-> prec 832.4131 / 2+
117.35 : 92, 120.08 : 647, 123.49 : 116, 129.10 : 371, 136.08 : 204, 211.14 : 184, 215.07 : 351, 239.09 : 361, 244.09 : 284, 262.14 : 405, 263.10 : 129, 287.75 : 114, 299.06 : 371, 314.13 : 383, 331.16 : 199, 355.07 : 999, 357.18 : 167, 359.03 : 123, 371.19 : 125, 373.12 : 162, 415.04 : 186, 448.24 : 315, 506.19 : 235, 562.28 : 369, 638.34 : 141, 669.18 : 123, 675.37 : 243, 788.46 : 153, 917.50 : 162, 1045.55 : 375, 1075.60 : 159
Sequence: FDNEIQEIINSVKD
Probability: 99%
Other contenders: none
Elemental formula: C72H114N18O27; Calculated monoisotopic mass: 1662.8101 Da; Bonds covered: 9 of 13; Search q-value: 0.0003; Source protein: DUF4468 domain-containing protein (Fjoh_3725, A5FDH4); Species: Flavobacterium johnsoniae; Order not shown by the fragments: F1-D2, N3-E4, S11-V12, K13-D14
Peak identities:
* 120.08 = imm(F)
* 262.14 = y2
* 263.10 = b2
* 357.18 = int NEI
* 371.19 = int EIQ
* 448.24 = y4
* 506.19 = b4
* 562.28 = y5
* 675.37 = y6
* 788.46 = y7
* 917.50 = y8
* 1045.55 = y9

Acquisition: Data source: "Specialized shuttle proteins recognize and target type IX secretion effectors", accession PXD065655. The specimen is from Flavobacterium johnsoniae. Cleaved with trypsin. Instrument of acquisition: Q Exactive Plus. Fragment m/z values are singly charged equivalents where a charge could be assigned, and as recorded otherwise.